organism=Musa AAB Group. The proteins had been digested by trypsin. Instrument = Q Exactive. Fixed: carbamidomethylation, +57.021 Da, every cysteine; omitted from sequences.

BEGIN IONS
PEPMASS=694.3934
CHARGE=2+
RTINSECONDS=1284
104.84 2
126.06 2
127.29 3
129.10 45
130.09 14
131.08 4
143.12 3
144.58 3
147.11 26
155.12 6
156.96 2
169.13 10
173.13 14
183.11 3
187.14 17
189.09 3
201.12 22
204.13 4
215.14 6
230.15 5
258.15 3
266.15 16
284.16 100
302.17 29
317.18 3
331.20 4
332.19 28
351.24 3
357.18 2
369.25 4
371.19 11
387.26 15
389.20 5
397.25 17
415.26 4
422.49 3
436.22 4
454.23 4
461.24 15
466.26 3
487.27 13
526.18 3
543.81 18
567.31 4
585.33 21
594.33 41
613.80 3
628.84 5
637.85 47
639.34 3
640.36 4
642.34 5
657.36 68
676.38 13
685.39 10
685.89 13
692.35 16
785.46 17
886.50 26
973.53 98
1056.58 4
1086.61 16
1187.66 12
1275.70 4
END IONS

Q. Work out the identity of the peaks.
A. 147.11 [y1 +K], 332.19 [y3 +GQ], 461.24 [y4 +E], 657.36 [y6 +PV], 785.46 [y7 +K], 886.50 [y8 +T], 973.53 [y9 +S], 487.27 [y9^2], 1086.61 [y10 +I], 543.81 [y10^2], 1187.66 [y11 +T], 594.33 [y11^2], 637.85 [y12^2 +S], 201.12 [b2 +IS], 302.17 [b3 +T], 415.26 [b4 +I], 1056.58 [b10], 129.10 [y1-H2O], 130.09 [y1-NH3], 258.15 [y2-NH3], 639.34 [y6-H2O], 628.84 [y12-H2O^2], 183.11 [b2-H2O], 284.16 [b3-H2O], 397.25 [b4-H2O], 585.33 [b6-H2O], 173.13 [a2], 387.26 [a4], 685.39 [precursor-H2O^2], 685.89 [precursor-NH3^2], 187.14 [int. TI-CO], 189.09 [int. ST], 215.14 [int. TI], 230.15 [int. TK], 317.18 [int. STK], 389.20 [int. STIS]

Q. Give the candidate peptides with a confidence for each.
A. ISTISTKPVEGQK [firm]

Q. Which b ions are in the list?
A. b2, b3, b4 and b10.

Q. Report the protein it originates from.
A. phosphoglucomutase (alpha-D-glucose-1,6-bisphosphate-dependent) (GSMUA_348140.1, A0A8D7EWE5, Musa acuminata), residues 73 to 85 (other genes whose proteins hold it: 1).